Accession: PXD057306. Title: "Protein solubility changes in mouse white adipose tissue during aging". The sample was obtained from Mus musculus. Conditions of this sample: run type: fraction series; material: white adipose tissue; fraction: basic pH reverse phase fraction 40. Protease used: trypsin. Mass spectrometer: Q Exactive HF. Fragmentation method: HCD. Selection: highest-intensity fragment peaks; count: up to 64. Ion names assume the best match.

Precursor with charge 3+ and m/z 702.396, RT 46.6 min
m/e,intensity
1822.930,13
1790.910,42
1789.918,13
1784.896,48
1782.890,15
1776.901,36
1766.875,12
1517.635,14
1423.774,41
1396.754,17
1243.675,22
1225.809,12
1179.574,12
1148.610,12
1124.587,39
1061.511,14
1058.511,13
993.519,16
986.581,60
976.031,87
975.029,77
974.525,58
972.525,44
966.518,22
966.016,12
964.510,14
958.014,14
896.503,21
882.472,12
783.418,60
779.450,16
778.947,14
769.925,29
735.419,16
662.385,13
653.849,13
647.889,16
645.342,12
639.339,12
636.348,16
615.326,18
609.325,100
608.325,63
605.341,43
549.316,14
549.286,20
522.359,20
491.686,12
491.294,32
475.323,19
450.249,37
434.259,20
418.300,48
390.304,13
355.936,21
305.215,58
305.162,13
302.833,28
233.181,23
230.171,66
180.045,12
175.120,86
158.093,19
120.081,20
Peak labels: [(175.120, "y1 +R"), (450.249, "y3 +QF"), (549.316, "y4 +V"), (636.348, "y5 +S"), (783.418, "y6 +F"), (896.503, "y7 +L"), (1124.587, "y9 +NN"), (778.947, "y10^2 +K[+304.2071]"), (434.259, "b1 +[+304.2071]-E"), (549.286, "b2 +D"), (491.294, "b3^2 +K[+304.2071]"), (605.341, "b5^2 +NN"), (735.419, "b7^2 +LF"), (158.093, "y1-NH3"), (305.162, "y2-NH3"), (993.519, "y8-NH3"), (769.925, "b8-H2O^2"), (662.385, "int(DK[+304.2071]N)"), (120.081, "F immonium"), (305.215, "cleaved tag"), (779.450, "y10^2 13C")]
Best candidate: [+304.2071]-EDK[+304.2071]NNLFSVQFR (prob. 99%)
Elemental formula: C82[13C]14H151N21[15N]4O27
Calculated mass: 2104.1562 Da
Bond coverage: 9 of 11
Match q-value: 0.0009
Protein match: Presequence protease, mitochondrial (Pitrm1, Q8K411)
Location: 82-93
Order not fixed by the main ion series: Q10-F11